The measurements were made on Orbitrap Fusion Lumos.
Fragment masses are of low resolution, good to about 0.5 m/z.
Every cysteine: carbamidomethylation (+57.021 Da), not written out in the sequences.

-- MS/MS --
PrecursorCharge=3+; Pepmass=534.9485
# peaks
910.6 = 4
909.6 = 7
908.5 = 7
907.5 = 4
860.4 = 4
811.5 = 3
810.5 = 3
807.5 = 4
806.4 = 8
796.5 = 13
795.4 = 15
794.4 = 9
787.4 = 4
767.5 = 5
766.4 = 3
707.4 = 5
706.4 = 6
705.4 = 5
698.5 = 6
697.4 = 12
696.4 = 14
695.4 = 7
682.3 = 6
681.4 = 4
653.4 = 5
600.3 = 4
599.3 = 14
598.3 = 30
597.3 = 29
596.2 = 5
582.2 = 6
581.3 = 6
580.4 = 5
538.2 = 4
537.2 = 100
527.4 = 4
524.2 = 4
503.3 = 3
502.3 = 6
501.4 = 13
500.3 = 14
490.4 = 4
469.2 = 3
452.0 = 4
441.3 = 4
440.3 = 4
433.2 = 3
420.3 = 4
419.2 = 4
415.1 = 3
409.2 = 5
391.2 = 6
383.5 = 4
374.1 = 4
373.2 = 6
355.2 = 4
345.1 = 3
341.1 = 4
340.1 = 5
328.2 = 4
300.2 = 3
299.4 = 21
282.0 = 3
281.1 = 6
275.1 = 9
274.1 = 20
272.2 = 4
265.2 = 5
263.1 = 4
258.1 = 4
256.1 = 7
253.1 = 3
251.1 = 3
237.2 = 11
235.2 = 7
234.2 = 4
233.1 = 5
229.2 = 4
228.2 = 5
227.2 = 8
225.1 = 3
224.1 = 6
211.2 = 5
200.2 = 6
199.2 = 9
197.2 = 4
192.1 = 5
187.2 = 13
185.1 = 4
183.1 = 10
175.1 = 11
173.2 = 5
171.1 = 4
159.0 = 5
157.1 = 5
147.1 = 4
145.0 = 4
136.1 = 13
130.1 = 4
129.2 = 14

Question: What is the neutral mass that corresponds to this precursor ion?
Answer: Subtract 1.00728 from the m/z and multiply the result by 3: 1601.824 Da.

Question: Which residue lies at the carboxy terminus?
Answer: Arginine (R).

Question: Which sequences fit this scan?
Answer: IS(+79.97)EATILIT(+79.97)KVVR 98%

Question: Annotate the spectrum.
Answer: y1 (175.1), b2-H3PO4 (183.1), y3 2+ (187.2), a2 (253.1), b2-H2O (263.1), y2 (274.1), b2 (281.1), b6-H3PO4 2+ (299.4), y4 (501.4), y10 2+ or b6-H3PO4 (597.3), y5 (682.3), b6 (695.4), y12-H3PO4 2+ (696.4), y6 (795.4), y7-H3PO4 (810.5), y7 (908.5)

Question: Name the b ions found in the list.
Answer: b2 and b6.